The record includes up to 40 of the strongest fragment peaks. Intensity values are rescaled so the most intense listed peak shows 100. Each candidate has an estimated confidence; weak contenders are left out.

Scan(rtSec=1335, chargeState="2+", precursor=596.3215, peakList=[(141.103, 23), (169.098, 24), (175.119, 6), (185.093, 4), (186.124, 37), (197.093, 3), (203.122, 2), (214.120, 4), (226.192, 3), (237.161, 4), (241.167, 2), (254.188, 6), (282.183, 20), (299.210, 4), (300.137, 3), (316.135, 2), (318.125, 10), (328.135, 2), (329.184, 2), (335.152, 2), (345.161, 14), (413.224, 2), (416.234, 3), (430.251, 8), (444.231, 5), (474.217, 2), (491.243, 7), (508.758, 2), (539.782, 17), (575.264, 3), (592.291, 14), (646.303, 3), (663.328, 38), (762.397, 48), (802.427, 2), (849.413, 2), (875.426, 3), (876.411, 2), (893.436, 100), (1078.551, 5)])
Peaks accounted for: 175.119 -> y1 +R, 335.152 -> y2 +C[Carbamidomethyl], 491.243 -> y4 +GV, 592.291 -> y5 +T, 663.328 -> y6 +A, 762.397 -> y7 +V, 893.436 -> y8 +M, 1078.551 -> y9 +K[Carbamidomethyl], 539.782 -> y9²⁺, 299.210 -> b2 +IK[Carbamidomethyl], 430.251 -> b3 +M, 318.125 -> y2-NH3, 474.217 -> y4-NH3, 575.264 -> y5-NH3, 646.303 -> y6-NH3, 875.426 -> y8-H2O, 876.411 -> y8-NH3, 282.183 -> b2-NH3, 413.224 -> b3-NH3, 329.184 -> internal-VATG, 416.234 -> internal-K[Carbamidomethyl]MV
Peptide: IK[Carbamidomethyl]MVATGVC[Carbamidomethyl]R
Probability correct: 0.90
Modifications: carbamidomethylation on K2 and carbamidomethylation on C9; Calculated monoisotopic mass: 1190.6264 Da; Intensity explained: 67%; Bond coverage: 8 of 9; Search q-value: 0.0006; Protein: Alcohol dehydrogenase 1 (Adh1, P00329); Species: Mus musculus; Neutral mass: 1190.628 Da; Order not shown by the fragments: G7-V8

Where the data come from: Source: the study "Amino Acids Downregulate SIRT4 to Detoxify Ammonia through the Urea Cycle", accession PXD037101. The sample comes from Mus musculus. Experimental condition: material: liver; extract: carbamyl-lysine peptide immunoenrichment. Digestion of the proteins employed trypsin. Mass spectrometer Orbitrap Fusion Lumos, fragmentation HCD.